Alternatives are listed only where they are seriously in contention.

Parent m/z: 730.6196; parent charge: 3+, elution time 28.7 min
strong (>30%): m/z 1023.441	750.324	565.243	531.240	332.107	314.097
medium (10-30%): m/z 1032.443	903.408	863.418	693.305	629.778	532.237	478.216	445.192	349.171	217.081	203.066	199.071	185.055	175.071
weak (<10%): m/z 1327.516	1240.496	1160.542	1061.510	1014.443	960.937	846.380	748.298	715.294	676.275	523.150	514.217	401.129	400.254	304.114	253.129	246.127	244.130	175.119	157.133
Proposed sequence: DSELSDTDSGC[Carbamidomethyl]C[Carbamidomethyl]LGQSESDK (99%)
Modifications: carbamidomethylation on C11 and carbamidomethylation on C12; Formula: C82H132N24O42S2; Calculated mass: 2188.8372 Da; Precursor error: -0.1 ppm; From protein: E3 ubiquitin-protein ligase UHRF1 (UHRF1, Q96T88); Position in protein: 87-106; Organism: Homo sapiens; Order not shown by the fragments: D1-S2, S5-T7, G10-C11, S18-K20
Annotation: 750.324 is y7, 314.097 is b3-H2O, 332.107 is b3, 565.243 is y5, 1023.441 is y9, 349.171 is y3, 863.418 is y8, 185.055 is b2-H2O, 203.066 is b2, 445.192 is b4, 693.305 is y6, 199.071 is int. SE-H2O, 478.216 is y4, 175.071 is a2, 217.081 is int. SE, 676.275 is y6-NH3, 514.217 is b5-H2O, 1327.516 is y12, 1240.496 is y11, 846.380 is y8-NH3, 304.114 is a3, 244.130 is y2-H2O, 748.298 is b7

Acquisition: Source organism: Homo sapiens. Recorded for this sample: strain: K562; treatment: none (nuclear proteome); extract: nuclear extract, FASP digest; method: label-free, SAX fractionation; fraction: SAX pH 3. Protein cleavage by trypsin. Ions fragmented via HCD.